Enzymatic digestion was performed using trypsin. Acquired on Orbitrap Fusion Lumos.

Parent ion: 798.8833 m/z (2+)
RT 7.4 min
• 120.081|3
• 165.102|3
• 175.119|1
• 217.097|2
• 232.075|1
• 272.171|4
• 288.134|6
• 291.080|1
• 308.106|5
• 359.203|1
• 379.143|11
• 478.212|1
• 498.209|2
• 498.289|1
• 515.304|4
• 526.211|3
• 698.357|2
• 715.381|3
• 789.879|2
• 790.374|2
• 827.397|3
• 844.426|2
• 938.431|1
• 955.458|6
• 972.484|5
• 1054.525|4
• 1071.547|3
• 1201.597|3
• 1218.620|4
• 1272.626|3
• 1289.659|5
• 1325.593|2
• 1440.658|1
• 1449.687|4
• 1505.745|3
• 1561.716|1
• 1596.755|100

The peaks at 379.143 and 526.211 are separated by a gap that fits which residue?
gap=147.068; residue=phenylalanine (F); residue mass=147.068

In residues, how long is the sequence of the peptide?
The peptide is 13 residues long.

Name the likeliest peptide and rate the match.
1. FC(+57.02)AFVQEAESRPR (99%)

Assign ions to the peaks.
[(120.081, "imm F"), (175.119, "y1"), (232.075, "int(C(+57.02)A)"), (272.171, "y2"), (308.106, "b2"), (379.143, "b3"), (478.212, "int(C(+57.02)AFV)"), (515.304, "y4"), (526.211, "b4"), (698.357, "y6-NH3"), (715.381, "y6"), (789.879, "p-H2O++"), (790.374, "p-NH3++"), (827.397, "y7-NH3"), (844.426, "y7"), (955.458, "y8-NH3"), (972.484, "y8"), (1054.525, "y9-NH3"), (1071.547, "y9"), (1201.597, "y10-NH3"), (1218.620, "y10"), (1272.626, "y11-NH3"), (1289.659, "y11"), (1325.593, "b11"), (1449.687, "y12"), (1596.755, "p")]

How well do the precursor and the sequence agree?
The error is +0.4 ppm relative to the theoretical m/z of 798.8830.

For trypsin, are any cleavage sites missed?
Count: 0.